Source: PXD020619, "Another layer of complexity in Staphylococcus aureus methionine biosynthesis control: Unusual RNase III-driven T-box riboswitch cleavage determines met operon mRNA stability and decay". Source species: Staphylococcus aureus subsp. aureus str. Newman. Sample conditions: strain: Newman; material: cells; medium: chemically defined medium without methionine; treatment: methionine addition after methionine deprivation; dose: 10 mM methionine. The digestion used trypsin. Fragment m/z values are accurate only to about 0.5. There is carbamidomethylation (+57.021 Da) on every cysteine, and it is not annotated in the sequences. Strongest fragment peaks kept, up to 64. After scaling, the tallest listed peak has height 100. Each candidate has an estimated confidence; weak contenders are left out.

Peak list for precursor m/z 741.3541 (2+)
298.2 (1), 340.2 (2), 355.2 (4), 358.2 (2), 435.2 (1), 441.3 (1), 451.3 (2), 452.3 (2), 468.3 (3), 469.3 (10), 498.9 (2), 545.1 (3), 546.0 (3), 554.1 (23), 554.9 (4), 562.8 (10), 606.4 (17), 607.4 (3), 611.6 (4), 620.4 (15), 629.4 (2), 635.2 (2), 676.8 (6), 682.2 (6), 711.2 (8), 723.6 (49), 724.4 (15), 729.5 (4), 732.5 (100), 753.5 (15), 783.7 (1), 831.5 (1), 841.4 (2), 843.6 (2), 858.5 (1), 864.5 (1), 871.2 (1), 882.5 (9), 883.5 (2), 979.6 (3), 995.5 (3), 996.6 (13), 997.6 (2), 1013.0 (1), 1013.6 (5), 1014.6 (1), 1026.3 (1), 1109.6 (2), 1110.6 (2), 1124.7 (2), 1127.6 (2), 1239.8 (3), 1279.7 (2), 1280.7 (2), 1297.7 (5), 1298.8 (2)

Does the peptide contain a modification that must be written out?
Yes, namely a heavy SILAC label on R12.

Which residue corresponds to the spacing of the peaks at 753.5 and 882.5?
Between the peaks lies a gap of 129.0, matching glutamate (E), for which the residue mass is 129.0.

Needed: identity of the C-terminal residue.
R, arginine.

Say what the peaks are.
340.2 is b3-H2O, 355.2 is y3, 358.2 is b3, 468.3 is b4-H2O, 469.3 is y4, 498.9 is y8²⁺, 554.1 is y9-H2O²⁺, 562.8 is y9²⁺, 606.4 is y5, 607.4 is y5 13C, 620.4 is y10²⁺, 729.5 is b6, 732.5 is prec-H2O²⁺, 753.5 is y6, 882.5 is y7, 883.5 is y7 13C, 979.6 is y8-NH3, 995.5 is b8-H2O, 996.6 is y8, 997.6 is y8 13C, 1013.6 is b8, 1014.6 is b8 13C, 1109.6 is b9-H2O, 1124.7 is y9, 1127.6 is b9, 1279.7 is b11-H2O, 1280.7 is b11-NH3, 1297.7 is b11, 1298.8 is b11 13C

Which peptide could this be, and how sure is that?
ELDQNEFHNGIR[Label:13C(6)15N(4)] (99%)